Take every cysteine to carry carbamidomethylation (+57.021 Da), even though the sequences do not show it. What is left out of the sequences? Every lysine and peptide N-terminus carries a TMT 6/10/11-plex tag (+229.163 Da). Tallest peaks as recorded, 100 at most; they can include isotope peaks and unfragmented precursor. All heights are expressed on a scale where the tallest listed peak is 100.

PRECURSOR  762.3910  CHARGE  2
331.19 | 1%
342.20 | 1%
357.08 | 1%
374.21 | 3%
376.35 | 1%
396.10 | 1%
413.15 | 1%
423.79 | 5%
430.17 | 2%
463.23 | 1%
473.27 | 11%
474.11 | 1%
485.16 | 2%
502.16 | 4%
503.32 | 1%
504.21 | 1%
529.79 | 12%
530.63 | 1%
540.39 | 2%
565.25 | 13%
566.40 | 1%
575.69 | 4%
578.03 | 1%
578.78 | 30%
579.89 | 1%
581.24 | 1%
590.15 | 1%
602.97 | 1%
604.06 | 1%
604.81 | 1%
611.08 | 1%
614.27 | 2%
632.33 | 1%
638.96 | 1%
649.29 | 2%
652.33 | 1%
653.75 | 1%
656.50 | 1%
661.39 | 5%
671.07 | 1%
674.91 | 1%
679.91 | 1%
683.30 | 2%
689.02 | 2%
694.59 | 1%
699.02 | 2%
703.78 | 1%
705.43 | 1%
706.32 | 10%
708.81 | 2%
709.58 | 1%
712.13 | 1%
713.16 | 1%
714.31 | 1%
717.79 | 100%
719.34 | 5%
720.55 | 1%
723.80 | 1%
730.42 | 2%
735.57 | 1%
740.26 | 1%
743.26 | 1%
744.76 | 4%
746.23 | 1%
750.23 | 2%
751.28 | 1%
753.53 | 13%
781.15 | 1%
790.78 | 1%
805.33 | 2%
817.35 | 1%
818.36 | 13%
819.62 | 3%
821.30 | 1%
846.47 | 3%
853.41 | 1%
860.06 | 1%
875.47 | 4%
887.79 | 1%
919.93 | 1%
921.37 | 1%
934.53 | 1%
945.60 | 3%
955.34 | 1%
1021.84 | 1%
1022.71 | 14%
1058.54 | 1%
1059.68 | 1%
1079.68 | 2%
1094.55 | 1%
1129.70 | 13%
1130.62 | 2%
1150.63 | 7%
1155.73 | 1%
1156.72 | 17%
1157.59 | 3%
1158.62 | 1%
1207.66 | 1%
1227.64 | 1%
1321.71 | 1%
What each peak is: 374.21 (y4+); 502.16 (y6+ +GA); 706.32 (y8+ +GF); 805.33 (y9+ +V); 719.34 (b4+); 818.36 (b5+ +V); 875.47 (b6+ +G); 1079.68 (b8+ +FG); 1150.63 (b9+ +A); 485.16 (y6-NH3+); 753.53 (prec-H2O++); 503.32 (y6+ isotope)
Interpretation: TVCEVGFGAGNLA
Probability correct: 99%
Calculated mass: 1522.7653 Da | Precursor error: +1.4 ppm | Share of listed intensity explained: 17% | Cleavage: one end was not made by the enzyme | Stretches of unproven order: T1-E4, G10-A13

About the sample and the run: Source organism: Paratrimastix pyriformis. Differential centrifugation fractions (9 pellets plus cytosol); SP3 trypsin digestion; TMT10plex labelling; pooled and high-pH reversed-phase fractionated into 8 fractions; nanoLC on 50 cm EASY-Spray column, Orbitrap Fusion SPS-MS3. Experimental condition: material: cells; tmt channels: differential centrifugation subcellular fractions (LOPIT). Digest: trypsin. Instrument and fragmentation method: Orbitrap Fusion, CID. MS2 resolution: low (0.5 m/z tolerance).